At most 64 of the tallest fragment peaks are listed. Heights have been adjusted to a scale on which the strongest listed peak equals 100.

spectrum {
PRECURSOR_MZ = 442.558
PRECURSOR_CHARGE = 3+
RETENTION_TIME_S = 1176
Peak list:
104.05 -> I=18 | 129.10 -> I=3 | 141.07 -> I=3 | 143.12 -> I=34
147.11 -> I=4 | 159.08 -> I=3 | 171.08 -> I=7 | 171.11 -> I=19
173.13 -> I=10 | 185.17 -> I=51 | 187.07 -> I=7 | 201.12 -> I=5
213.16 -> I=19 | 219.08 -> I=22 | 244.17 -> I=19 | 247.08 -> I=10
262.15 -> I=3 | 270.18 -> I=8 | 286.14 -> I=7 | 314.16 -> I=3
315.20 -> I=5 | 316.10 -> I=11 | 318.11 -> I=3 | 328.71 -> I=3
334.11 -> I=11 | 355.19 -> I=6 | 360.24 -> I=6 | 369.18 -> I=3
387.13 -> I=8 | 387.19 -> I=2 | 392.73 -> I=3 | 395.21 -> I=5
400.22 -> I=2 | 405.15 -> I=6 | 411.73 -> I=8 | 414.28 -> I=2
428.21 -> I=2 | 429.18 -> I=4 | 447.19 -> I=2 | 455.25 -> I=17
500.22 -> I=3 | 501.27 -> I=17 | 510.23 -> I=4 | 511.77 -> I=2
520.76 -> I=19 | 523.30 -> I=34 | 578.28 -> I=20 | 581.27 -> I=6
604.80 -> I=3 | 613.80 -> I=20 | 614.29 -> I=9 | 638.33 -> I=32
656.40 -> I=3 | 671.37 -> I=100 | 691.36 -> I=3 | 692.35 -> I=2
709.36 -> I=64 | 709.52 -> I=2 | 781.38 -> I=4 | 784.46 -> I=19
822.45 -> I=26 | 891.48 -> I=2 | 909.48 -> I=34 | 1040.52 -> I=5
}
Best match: VADMSLADYGRK
Confidence in the match: 99%
Chemical formula: C56H92N16O19S
Intensity explained: 61%
Protein: Adenosylhomocysteinase (ahcY, Q72EH1)
Position in protein: 18-29
Protein's organism: Nitratidesulfovibrio vulgaris
Precursor neutral mass: 1324.652 Da
Stretches of unproven order: G10-R11
Peak assignments: 104.05 is imm. M, 129.10 is y1-H2O+, 143.12 is a2+, 147.11 is y1+, 159.08 is internal AD-CO, 171.11 is b2+, 173.13 is internal SL-CO, 187.07 is internal AD, 201.12 is internal SL, 219.08 is internal MS, 247.08 is internal DM, 262.15 is y4++, 286.14 is b3+, 316.10 is internal DMS-H2O, 318.11 is internal ADM, 334.11 is internal DMS, 355.19 is y6++, 360.24 is y3+, 387.19 is internal SLAD, 405.15 is internal ADMS, 411.73 is y7++, 447.19 is internal DMSL, 455.25 is y8++, 520.76 is y9++, 523.30 is y4+, 578.28 is y10++, 581.27 is b11-H2O++, 604.80 is y11-H2O++, 613.80 is y11++, 638.33 is y5+, 691.36 is y6-H2O+, 709.36 is y6+, 822.45 is y7+, 891.48 is y8-H2O+, 909.48 is y8+, 1040.52 is y9+
Probably co-isolated: VLGIGEAPK/2 at m/z 442.27, with 213.16 is b2+, 244.17 is y2+, 270.18 is b3+, 315.20 is y3+, 501.27 is y5+, 671.37 is y7+, 784.46 is y8+

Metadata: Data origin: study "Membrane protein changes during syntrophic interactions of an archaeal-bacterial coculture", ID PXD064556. Species listed for the study: Nitratidesulfovibrio vulgaris str. Hildenborough and Methanococcus maripaludis S2. Sample conditions: material: whole cells; medium: CCMA medium, anaerobic, 37 °C; time: stationary phase. The enzyme used for digestion was trypsin. Note that the data were acquired on Orbitrap Exploris 480 with HCD fragmentation.